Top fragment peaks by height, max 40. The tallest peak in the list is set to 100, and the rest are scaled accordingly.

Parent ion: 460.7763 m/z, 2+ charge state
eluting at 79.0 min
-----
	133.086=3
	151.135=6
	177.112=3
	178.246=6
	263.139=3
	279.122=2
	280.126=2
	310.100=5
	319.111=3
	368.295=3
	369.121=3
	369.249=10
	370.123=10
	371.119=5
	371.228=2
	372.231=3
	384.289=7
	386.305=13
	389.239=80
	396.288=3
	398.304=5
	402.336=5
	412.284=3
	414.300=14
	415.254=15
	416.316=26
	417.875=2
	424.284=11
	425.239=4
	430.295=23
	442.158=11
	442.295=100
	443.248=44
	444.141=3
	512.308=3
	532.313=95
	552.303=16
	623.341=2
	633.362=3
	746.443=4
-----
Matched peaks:
369.25  b4
371.23  y4-H2O
389.24  y4
532.31  b5
552.30  y5
623.34  y6
633.36  b6
746.44  b7
What it could be:
1. ALLAYTLGV | strong, 85%
2. IALAYGSLL | very weak, 10%
Modifications: none
Calculated monoisotopic mass: 919.5379 Da
Precursor mass error: +0.2 ppm
Bonds covered: 5 of 8
Observed mass: 919.538 Da

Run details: Sample origin: Homo sapiens. Sample conditions: material: CD34-enriched hematopoietic progenitor cells from mobilized blood; clinical group: benign (no hematological malignancy); extract: HLA class I peptides (W6/32 immunoaffinity); method: nano-LC-MS/MS, Orbitrap Fusion Lumos, CID, positive. The peptides were measured without protease digestion. The fragmentation method was CID.